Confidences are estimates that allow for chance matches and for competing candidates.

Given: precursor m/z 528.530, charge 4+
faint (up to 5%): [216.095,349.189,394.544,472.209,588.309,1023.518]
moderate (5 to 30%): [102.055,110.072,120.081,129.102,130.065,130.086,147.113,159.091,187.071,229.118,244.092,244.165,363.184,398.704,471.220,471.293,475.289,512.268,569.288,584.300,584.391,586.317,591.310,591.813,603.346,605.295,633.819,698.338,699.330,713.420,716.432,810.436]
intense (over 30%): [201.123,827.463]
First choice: FRHFHALGGWGELQNTIK
Confidence: 0.99
Also possible: none found
Bonds covered: 9 of 17 | Precursor neutral mass: 2110.091 Da
Peak identities: 147.11 [y1], 475.29 [y4], 603.35 [y5], 716.43 [y6], 588.31 [b4], 363.18 [b5^2], 398.70 [b6^2], 1023.52 [b9], 512.27 [b9^2], 633.82 [b11^2], 698.34 [b12^2], 129.10 [y1-18], 130.09 [y1-17], 586.32 [y5-17], 827.46 [y7-18], 187.07 [internal GE], 102.06 [imm E], 110.07 [imm H], 120.08 [imm F], 159.09 [imm W]

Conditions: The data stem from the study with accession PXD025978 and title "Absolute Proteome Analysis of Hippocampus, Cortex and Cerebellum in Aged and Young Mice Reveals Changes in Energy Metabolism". The sample analysed here came from Mus musculus. Experimental condition: strain: C57BL/10J; extract: SDS lysate, MED FASP LysC and trypsin digest. Enzyme used for proteolysis: trypsin. Setup: Q Exactive HF, HCD.